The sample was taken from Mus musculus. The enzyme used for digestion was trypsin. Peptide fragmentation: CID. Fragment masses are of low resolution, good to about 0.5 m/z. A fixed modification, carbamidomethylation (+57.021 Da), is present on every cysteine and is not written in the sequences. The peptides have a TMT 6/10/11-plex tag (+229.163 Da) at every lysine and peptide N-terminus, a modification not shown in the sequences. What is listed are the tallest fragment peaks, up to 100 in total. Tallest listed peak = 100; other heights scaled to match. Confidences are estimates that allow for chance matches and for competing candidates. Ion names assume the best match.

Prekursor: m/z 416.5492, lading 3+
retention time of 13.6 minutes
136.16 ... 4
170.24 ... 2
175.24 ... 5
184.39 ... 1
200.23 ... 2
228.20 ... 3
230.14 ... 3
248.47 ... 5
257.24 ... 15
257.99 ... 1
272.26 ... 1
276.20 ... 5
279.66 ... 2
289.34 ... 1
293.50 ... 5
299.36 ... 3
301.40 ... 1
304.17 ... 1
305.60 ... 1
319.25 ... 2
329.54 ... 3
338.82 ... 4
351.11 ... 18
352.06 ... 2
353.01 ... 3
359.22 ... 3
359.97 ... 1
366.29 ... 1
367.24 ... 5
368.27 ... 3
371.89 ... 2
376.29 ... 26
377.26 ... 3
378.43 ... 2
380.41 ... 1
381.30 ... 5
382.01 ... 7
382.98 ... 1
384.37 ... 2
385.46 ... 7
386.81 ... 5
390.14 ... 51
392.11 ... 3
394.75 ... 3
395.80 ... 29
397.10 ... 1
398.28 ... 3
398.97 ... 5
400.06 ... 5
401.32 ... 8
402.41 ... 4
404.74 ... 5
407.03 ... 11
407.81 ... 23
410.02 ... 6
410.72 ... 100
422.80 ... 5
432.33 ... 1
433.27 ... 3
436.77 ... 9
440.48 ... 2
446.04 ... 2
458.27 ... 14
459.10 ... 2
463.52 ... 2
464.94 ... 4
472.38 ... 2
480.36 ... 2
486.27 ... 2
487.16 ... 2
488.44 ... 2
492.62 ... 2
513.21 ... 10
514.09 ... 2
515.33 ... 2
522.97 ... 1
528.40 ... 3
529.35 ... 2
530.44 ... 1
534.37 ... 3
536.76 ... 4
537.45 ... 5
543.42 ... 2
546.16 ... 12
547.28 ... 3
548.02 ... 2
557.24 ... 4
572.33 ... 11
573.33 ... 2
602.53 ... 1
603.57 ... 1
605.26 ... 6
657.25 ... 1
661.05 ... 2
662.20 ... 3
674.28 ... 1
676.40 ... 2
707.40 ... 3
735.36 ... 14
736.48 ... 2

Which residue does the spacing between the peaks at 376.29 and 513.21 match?
Difference 136.92, in line with histidine (H) (residue mass 137.06).

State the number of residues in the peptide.
It has 9 residues.

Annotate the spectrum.
410.72: precursor-H2O^3 | 395.80: y7^2 | 376.29: y3 | 257.24: y4^2 | 735.36: b5 | 458.27: b2 | 572.33: b4 | 513.21: y4 | 436.77: b6^2 | 136.16: immonium Y | 377.26: y3 iso1 | 736.48: b5 iso1 | 573.33: b4 iso1 | 459.10: b2 iso1 | 514.09: y4 iso1

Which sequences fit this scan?
VEGGYHSNR
Confidence: confident

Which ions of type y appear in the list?
y3, y4 and y7.